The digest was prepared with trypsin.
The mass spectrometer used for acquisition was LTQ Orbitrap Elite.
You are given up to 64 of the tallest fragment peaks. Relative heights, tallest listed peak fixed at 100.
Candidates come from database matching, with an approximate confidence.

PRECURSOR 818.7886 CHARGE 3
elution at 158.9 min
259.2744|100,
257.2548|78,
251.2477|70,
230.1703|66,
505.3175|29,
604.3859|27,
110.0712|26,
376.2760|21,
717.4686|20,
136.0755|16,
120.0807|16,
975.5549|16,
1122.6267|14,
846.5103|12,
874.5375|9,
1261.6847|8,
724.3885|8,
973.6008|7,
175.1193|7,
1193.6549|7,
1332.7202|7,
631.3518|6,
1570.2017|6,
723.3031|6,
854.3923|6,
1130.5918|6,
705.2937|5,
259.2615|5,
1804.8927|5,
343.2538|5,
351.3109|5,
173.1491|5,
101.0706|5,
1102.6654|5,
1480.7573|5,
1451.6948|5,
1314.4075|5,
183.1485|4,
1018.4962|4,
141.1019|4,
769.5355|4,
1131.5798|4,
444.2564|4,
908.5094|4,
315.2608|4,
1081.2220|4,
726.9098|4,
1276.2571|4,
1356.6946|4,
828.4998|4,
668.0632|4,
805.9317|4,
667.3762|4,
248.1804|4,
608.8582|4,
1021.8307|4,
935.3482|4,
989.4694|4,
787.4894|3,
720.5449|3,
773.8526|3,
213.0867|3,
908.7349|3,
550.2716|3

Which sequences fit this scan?
[+229.1629]-TK[+229.1629]EGVQC[+57.0215]AFEELVEK[+229.1629]
P(correct): 99%
Not ruled out: nothing close

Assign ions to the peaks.
| m/z | ion |
|---|---|
| 376.28 | y1 |
| 505.32 | y2 |
| 604.39 | y3 |
| 717.47 | y4 |
| 846.51 | y5 |
| 975.55 | y6 |
| 1122.63 | y7 |
| 1193.65 | y8 |
| 874.54 | b4 |
| 973.60 | b5 |
| 1261.68 | b7 |
| 631.35 | b7++ |
| 1332.72 | b8 |
| 828.50 | y5-H2O |
| 101.07 | Q immonium |
| 120.08 | F immonium |
| 230.17 | tag ion |

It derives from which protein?
small monomeric GTPase (MGAL_10B040041, A0A8B6C036), residues 154 to 168.